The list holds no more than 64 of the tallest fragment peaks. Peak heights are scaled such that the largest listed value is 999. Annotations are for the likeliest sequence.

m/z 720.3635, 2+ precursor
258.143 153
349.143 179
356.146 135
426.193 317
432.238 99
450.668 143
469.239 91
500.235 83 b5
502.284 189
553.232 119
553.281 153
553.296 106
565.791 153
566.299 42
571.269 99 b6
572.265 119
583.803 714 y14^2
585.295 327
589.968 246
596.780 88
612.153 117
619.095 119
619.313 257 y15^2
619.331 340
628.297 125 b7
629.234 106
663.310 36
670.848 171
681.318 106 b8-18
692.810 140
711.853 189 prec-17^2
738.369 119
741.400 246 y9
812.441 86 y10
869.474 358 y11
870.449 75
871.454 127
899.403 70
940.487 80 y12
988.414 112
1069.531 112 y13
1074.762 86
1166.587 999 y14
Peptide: TTAPEAGAPAAAAGGAR, high
PTMs: none
Calculated mass: 1438.7165 Da
Mass error: -2.8 ppm
Explained intensity: 45%
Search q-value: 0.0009
Peptide ends: one end was not made by the enzyme

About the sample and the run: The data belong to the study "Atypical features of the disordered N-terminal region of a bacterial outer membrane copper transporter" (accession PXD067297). Species sampled: Caulobacter vibrioides NA1000. The sample: strain: NA1000; medium: PYE. Proteins were cut into peptides with trypsin. Instrument: timsTOF Pro.